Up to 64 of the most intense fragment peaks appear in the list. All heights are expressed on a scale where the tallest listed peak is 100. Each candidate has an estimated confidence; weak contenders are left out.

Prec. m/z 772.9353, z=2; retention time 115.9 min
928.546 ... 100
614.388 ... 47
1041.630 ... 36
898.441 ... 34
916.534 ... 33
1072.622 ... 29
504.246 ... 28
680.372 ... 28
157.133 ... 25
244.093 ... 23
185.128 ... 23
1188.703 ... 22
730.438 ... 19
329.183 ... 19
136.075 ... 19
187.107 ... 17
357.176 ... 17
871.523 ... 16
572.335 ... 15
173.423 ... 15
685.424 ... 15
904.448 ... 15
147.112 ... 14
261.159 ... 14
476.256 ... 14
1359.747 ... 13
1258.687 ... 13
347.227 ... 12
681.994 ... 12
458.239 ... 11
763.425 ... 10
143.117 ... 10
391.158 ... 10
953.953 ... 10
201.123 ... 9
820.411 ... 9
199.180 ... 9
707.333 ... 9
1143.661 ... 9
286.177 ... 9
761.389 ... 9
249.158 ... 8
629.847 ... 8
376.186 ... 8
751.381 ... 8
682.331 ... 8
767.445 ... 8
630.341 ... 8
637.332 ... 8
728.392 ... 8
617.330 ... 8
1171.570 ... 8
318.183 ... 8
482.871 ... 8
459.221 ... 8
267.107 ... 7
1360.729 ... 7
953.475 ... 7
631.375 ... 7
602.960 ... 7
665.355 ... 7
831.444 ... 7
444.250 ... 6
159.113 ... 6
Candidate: GADIFIGVSAPGIVTK - confident
Modifications: none; Elemental formula: C71H117N17O21; Theoretical neutral mass: 1543.8610 Da; Bond coverage: 9 of 15; Protein match: NADP-dependent malic enzyme (WMQ36_26990, A0ABV1DF08); Location: 253-268; Order not fixed by the main ion series: G1-D3, V8-S9, P11-I13, V14-T15
Fragment ions: 147.11 (y1); 244.09 (b3); 318.18 (FIG internal); 329.18 (a4); 347.23 (y3); 357.18 (b4); 376.19 (DIF internal); 504.25 (b5); 614.39 (y6); 617.33 (b6); 685.42 (y7); 871.52 (y9); 928.55 (y10); 1041.63 (y11); 1188.70 (y12)

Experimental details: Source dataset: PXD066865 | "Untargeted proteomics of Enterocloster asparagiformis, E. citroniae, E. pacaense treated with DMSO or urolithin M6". Conditions of this sample: material: cell lysate; treatment: vehicle (DMSO); time: 4 h. The peptides come from proteins digested with trypsin. The mass spectrometer used for acquisition was Orbitrap Fusion.